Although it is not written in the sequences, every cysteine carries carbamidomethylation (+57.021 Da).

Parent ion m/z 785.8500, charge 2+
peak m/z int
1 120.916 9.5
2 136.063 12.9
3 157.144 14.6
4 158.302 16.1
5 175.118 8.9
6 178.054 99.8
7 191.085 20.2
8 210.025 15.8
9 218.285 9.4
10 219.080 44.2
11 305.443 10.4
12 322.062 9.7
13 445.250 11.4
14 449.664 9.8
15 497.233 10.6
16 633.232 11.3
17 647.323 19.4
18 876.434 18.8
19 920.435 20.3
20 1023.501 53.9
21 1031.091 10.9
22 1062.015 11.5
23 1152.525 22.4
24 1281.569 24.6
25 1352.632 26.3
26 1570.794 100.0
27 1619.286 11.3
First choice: M(+15.99)AAEEFTQAMNGVR [99%]
PTMs: oxidation on M1; Formula: C64H103N19O23S2; Monoisotopic mass: 1569.6916 Da; Mass error: -3.9 ppm; Intensity explained: 39%; Bonds covered: 8 of 13; Organism: Escherichia coli; Stretches of unproven order: M1-A2, T7-Q8, A9-M10, N11-V13
Matched peaks: 175.12 -> y1, 191.09 -> a2, 219.08 -> b2, 445.25 -> y4, 647.32 -> y6, 876.43 -> y8, 1023.50 -> y9, 1152.53 -> y10, 1281.57 -> y11, 1352.63 -> y12

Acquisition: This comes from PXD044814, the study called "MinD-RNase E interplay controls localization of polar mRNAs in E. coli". The sample analysed here came from Escherichia coli. Sample conditions: strain: chi1488 (minicell-producing); material: minicells (cell poles); extract: anti-GFP pull-down of MS2-GFP-bound RNA, on-bead tryptic digest. Digestion: trypsin. Mass spectrometer used: Q Exactive Plus. Fragments with a clear isotope pattern were recalculated as singly charged ions.